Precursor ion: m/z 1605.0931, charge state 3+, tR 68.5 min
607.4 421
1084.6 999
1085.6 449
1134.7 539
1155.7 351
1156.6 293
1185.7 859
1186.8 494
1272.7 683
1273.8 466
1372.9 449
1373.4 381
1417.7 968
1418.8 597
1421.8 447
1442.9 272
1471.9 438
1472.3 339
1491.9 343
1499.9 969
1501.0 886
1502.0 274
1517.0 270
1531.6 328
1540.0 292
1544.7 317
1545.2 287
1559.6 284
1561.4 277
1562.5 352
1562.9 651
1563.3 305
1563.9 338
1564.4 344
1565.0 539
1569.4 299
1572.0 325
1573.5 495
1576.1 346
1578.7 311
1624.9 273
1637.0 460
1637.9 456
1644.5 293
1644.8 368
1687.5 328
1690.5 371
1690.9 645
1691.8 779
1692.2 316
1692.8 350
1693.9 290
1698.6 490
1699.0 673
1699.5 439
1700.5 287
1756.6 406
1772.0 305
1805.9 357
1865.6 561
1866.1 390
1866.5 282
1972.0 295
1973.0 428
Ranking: {"[+229.1629]-VYDAC[+57.0215]MDAFDC[+57.0215]LPLAALMN[+0.9840]QQFLC[+57.0215]VHGGLSPEINTLDDIR": "speculative", "[+229.1629]-VYDAC[+57.0215]MDAFDC[+57.0215]LPLAALMNQQFLC[+57.0215]VHGGLSPEINTLDDIR as its M+1 isotope": "speculative", "[+229.1629]-VYDAC[+57.0215]MDAFDC[+57.0215]LPLAALMNQ[+0.9840]QFLC[+57.0215]VHGGLSPEINTLDDIR": "speculative", "[+229.1629]-VYDAC[+57.0215]MDAFDC[+57.0215]LPLAALMNQQ[+0.9840]FLC[+57.0215]VHGGLSPEINTLDDIR": "speculative"}
Precursor neutral mass: 4812.257 Da
Matched peaks, assuming the first: y10 1185.7; y11 1272.7; y13 1442.9; y14 1499.9; y15 1637.0; y25 2+ 1421.8; y28 2+ 1562.5; y30 2+ 1699.0; y31 2+ 1756.6; y33 2+ 1865.6; b3 607.4; b7 1084.6; b8 1155.7; b10 1417.7; b12 1690.9; b15 1972.0; b24 2+ 1540.0; b11-H2O 1559.6; b7 isotope 1085.6; b8 isotope 1156.6; y10 isotope 1186.8; y11 isotope 1273.8; b10 isotope 1418.8; y14 isotope 1501.0; y15 isotope 1637.9; b12 isotope 1691.8; b15 isotope 1973.0

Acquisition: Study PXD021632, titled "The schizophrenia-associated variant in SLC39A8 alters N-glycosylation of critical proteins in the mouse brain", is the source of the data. Organism: Mus musculus. Sample details: material: cerebral cortex; time: adult; extract: N-glycopeptides (HILIC and multi-lectin enrichment, PNGase F deglycosylated); fraction: 15. The digestion used trypsin. The mass spectrometer used was Orbitrap Fusion Lumos, with CID as the fragmentation method. Fragment tolerance: 0.5 m/z.